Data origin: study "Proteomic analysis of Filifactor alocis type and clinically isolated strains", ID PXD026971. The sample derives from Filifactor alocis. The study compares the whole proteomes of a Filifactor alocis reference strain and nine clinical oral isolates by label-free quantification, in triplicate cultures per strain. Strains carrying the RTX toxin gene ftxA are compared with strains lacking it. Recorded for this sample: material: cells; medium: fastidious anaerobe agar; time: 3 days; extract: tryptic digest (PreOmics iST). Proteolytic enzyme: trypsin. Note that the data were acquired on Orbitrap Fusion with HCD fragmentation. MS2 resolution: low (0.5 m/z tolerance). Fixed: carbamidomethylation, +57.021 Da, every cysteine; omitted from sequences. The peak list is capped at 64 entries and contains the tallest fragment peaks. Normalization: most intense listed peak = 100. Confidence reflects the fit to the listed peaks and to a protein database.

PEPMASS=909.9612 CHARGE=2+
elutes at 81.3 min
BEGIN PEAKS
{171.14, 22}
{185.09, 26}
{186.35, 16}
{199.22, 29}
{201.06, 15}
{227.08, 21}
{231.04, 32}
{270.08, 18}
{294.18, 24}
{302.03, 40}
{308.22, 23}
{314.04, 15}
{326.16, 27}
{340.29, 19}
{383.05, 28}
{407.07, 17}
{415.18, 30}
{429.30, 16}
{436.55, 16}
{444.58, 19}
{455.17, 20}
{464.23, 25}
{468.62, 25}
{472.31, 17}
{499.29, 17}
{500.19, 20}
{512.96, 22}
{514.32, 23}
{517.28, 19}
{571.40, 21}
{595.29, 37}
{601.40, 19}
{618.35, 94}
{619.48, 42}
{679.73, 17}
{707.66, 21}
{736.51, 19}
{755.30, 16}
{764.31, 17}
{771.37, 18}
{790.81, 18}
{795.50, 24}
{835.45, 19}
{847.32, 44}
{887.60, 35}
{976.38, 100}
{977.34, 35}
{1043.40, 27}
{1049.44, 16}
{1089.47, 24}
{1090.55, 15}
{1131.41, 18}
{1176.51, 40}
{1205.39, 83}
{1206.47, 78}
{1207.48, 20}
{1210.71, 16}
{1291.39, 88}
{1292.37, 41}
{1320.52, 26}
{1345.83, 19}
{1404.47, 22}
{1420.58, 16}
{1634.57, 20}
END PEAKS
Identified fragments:
- 185.09: b2
- 294.18: y2
- 407.07: y3
- 415.18: b4
- 500.19: a5
- 618.35: y5
- 619.48: y5 iso1
- 847.32: y7
- 976.38: y8
- 977.34: y8 iso1
- 1089.47: y9
- 1090.55: y9 iso1
- 1176.51: y10
- 1291.39: y11
- 1292.37: y11 iso1
Call: IATEIDSLENDPNLFK 0.99
Monoisotopic mass: 1817.9047 Da | Error: +1.7 ppm | Share of listed intensity explained: 36% | Residues the ladder does not order: I1-A2, T3-E4, N10-D11, P12-N13, F15-K16